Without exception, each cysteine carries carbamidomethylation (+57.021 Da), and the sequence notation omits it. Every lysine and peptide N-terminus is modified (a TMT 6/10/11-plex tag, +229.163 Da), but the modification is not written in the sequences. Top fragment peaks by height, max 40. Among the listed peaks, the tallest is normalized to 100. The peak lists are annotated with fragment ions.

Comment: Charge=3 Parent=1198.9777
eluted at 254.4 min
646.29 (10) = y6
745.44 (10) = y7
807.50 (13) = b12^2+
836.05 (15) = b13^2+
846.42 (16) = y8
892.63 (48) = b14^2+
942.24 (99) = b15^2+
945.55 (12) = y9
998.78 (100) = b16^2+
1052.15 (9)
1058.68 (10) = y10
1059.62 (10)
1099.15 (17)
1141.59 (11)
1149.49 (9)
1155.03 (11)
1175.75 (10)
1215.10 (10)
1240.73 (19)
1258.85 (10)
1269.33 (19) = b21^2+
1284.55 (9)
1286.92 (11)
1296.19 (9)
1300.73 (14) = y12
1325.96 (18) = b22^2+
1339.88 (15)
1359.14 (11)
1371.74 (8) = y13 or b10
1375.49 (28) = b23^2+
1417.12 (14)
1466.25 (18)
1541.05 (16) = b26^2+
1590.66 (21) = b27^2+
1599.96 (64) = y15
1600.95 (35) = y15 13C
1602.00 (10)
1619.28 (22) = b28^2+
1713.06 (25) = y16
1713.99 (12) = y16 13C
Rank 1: VNLIGEHTDYNQGLVLPMALELVTVMVGSPR - 99%
Chemical formula: C157[13C]4H265N40[15N]O47S2
Cleavages seen: 14 of 30
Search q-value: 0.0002
Protein match: Galactokinase (Galk1, A0A8I6ARU6)
Residues: 38-68
Protein's organism: Rattus norvegicus

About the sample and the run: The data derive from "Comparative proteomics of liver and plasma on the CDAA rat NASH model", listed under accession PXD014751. Sample: Rattus norvegicus. Rats were fed a choline-deficient L-amino acid-defined (CDAA) diet with cholesterol to induce NASH or a choline-supplemented (CSAA) control diet, and liver and plasma were profiled by TMT proteomics at 12 weeks to find fibrosis-predictive plasma biomarkers. Healthy and diseased animals were distributed equally across TMT plexes, and the results were integrated with liver RNA-Seq and histology. Recorded for this sample: strain: Han Wistar (RjHan:WI); time: 12 weeks on diet; diet: CDAA and CSAA animals mixed in one TMT plex. Digestion protease: trypsin. Instrument and fragmentation method: Orbitrap Fusion Lumos, CID. Fragments were measured at unit resolution, so match them within 0.5 m/z.